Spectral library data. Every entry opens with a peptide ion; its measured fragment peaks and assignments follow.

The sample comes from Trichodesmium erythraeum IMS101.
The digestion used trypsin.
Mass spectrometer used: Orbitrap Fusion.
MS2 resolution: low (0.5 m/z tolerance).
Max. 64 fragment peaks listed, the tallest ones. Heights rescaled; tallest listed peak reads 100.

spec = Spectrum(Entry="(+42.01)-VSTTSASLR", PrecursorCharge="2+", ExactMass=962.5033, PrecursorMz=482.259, masses=[129.08, 130.17, 136.10, 141.86, 142.21, 147.10, 175.09, 185.06, 186.09, 187.08, 201.23, 227.11, 237.13, 244.11, 251.14, 267.12, 272.31, 288.25, 311.07, 312.06, 324.13, 330.10, 330.67, 335.27, 339.20, 341.12, 350.37, 350.70, 352.40, 357.23, 369.29, 375.27, 390.14, 395.15, 395.79, 397.07, 403.32, 410.23, 412.23, 413.19, 429.20, 431.04, 446.28, 447.24, 454.26, 490.25, 512.96, 515.10, 533.29, 534.36, 539.11, 540.21, 541.31, 543.26, 563.20, 624.32, 634.36, 635.37, 643.40, 735.44, 736.40, 786.40, 822.44, 823.33], heights=[28, 20, 30, 21, 14, 26, 45, 14, 15, 70, 25, 14, 21, 36, 16, 18, 27, 19, 15, 15, 17, 19, 21, 15, 14, 22, 40, 19, 15, 17, 21, 19, 14, 16, 22, 17, 16, 24, 16, 21, 21, 19, 36, 19, 17, 15, 14, 14, 100, 40, 18, 16, 14, 17, 15, 20, 88, 23, 15, 38, 30, 32, 58, 47], label=["", "", "", "", "b1", "", "y1", "", "", "", "a2", "", "", "", "", "y5++", "", "y2", "", "b3-H2O", "", "b3", "", "", "", "", "", "", "", "y3-H2O", "", "y3", "", "", "", "", "", "", "", "b4-H2O", "y4-NH3", "", "y4", "", "", "", "", "", "y5", "y5 isotope", "", "", "", "", "", "", "y6", "y6 isotope", "", "y7", "", "", "y8", ""])
Reliability: confident

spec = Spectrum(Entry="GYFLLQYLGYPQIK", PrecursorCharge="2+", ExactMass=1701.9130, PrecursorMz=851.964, masses=[136.08, 193.11, 199.17, 221.13, 226.13, 227.20, 233.14, 242.15, 243.10, 260.18, 261.20, 289.18, 292.15, 311.20, 323.14, 334.18, 339.17, 340.24, 351.27, 368.15, 369.13, 370.20, 371.23, 388.16, 389.17, 405.22, 431.21, 436.23, 445.17, 446.11, 450.29, 452.19, 453.20, 468.25, 469.27, 481.22, 482.20, 485.31, 486.28, 487.35, 502.26, 531.21, 549.28, 559.27, 560.27, 566.29, 580.24, 581.29, 594.27, 608.18, 648.34, 649.34, 705.36, 706.36, 818.46, 819.43, 981.48, 982.52, 1092.59, 1093.49, 1109.55, 1110.51, 1222.64, 1223.62], heights=[10, 12, 4, 18, 34, 9, 8, 8, 5, 10, 9, 5, 4, 6, 13, 8, 23, 6, 4, 40, 11, 5, 5, 10, 7, 4, 4, 7, 9, 7, 6, 4, 8, 5, 4, 13, 5, 100, 38, 7, 4, 5, 4, 6, 5, 6, 5, 4, 5, 4, 10, 4, 27, 15, 17, 11, 15, 14, 13, 9, 7, 8, 8, 7], label=["imm Y", "a2", "", "b2", "", "", "", "y2-H2O", "", "y2", "", "", "", "", "", "", "", "", "", "b3", "b3 isotope", "", "y3-NH3", "y3", "", "", "", "", "", "", "", "", "a4", "y4-NH3", "", "b4", "b4 isotope", "y4", "y4 isotope", "", "", "", "", "", "", "a5", "", "", "b5", "", "y5", "y5 isotope", "y6 or b6-NH3", "", "y7", "y7 isotope", "y8", "", "y9-NH3", "y9-NH3 isotope", "y9", "", "y10", "y10 isotope"])
Reliability: confident